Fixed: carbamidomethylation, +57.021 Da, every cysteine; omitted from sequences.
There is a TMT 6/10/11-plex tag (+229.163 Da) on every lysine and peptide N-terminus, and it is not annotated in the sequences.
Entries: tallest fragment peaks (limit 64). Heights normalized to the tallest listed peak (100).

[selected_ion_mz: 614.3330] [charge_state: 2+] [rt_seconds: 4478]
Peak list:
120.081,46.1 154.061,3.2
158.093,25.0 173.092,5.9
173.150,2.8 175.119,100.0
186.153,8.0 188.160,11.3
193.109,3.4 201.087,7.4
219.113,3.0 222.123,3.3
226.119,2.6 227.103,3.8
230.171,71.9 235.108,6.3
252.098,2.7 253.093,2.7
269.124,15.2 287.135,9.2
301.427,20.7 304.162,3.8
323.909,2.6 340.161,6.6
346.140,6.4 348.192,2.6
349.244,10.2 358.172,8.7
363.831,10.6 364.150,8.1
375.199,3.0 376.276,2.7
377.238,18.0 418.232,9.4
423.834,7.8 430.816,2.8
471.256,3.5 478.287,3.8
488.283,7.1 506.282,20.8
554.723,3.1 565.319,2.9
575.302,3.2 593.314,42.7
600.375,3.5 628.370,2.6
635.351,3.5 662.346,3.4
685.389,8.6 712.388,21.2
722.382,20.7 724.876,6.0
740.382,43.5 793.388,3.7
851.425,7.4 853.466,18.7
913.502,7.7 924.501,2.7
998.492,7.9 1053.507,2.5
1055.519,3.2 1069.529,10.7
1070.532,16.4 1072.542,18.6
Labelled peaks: 175.119 [y(1)+], 304.162 [y(2)+], 375.199 [y(3)+], 488.283 [y(4)+], 635.351 [y(5)+], 722.382 [y(6)+], 851.425 [y(7)+], 377.238 [b(1)+], 506.282 [b(2)+], 593.314 [b(3)+], 740.382 [b(4)+], 853.466 [b(5)+], 924.501 [b(6)+], 158.093 [y(1)-NH3+], 287.135 [y(2)-NH3+], 358.172 [y(3)-NH3+], 471.256 [y(4)-NH3+], 575.302 [b(3)-H2O+], 349.244 [a(1)+], 478.287 [a(2)+], 565.319 [a(3)+], 712.388 [a(4)+], 173.092 [internal AE-CO], 201.087 [internal AE], 235.108 [internal SF], 346.140 [internal ESF-H2O], 348.192 [internal SFL], 364.150 [internal ESF], 120.081 [Imm-F], 230.171 [tag ion]
Peptide call: FESFLAER, probability 99%
PTMs: only the fixed ones
Calculated mass: 1226.6498 Da
Species: Mus musculus
Precursor neutral mass: 1226.651 Da

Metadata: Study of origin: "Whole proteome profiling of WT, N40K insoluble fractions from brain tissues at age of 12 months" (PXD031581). Sample species: Mus musculus. Experimental condition: run type: fraction series; material: hippocampus; time: 12 months of age; extract: RIPA-insoluble fraction (8 M urea, 2% SDS); tmt mix: wild type and N40K transgenic; fraction: 15. Protease for the digest: trypsin. The measurements used Q Exactive HF as the mass spectrometer and HCD for fragmentation.